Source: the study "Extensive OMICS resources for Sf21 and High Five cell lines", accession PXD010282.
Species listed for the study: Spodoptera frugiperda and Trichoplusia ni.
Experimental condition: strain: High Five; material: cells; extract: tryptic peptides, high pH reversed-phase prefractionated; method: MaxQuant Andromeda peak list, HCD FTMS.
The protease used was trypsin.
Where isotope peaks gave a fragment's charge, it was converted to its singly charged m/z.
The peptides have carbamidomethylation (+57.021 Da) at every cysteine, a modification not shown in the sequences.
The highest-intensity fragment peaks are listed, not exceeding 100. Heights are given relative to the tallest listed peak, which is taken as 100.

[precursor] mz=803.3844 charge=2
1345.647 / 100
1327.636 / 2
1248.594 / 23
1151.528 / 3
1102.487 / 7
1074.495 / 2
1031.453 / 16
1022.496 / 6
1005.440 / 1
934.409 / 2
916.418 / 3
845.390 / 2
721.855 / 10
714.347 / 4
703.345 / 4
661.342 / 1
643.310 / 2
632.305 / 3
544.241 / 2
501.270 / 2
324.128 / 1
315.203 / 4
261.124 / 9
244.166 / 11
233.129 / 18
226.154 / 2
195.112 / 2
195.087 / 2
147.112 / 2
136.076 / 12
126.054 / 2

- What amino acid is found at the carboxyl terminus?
  That is lysine (K).

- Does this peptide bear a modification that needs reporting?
  No, nothing to report.

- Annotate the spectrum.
  147.112 -> y1; 244.166 -> y2; 315.203 -> y3; 501.270 -> y5; 632.305 -> y6; 703.345 -> y7; 1022.496 -> y10; 1248.594 -> y12; 1345.647 -> y13; 721.855 -> y14^2; 261.124 -> b2; 226.154 -> y2-H2O; 1327.636 -> y13-H2O; 233.129 -> a2; 195.112 -> internal-PP; 544.241 -> internal-PPEGY; 643.310 -> internal-PPEGYV; 136.076 -> imm(Y)

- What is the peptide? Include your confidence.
  YPPPEGYVAMADAPK, probability 0.99

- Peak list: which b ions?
  b2.

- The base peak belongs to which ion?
  m/z 1345.647, ion y13, the last 13 residues (PPEGYVAMADAPK), charge 1+.

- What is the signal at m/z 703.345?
  The annotation at m/z 703.345 is y7, which stands for the last 7 residues (AMADAPK), charge 1+.

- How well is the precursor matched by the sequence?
  Theory gives m/z 803.3845; the error is then -0.1 ppm.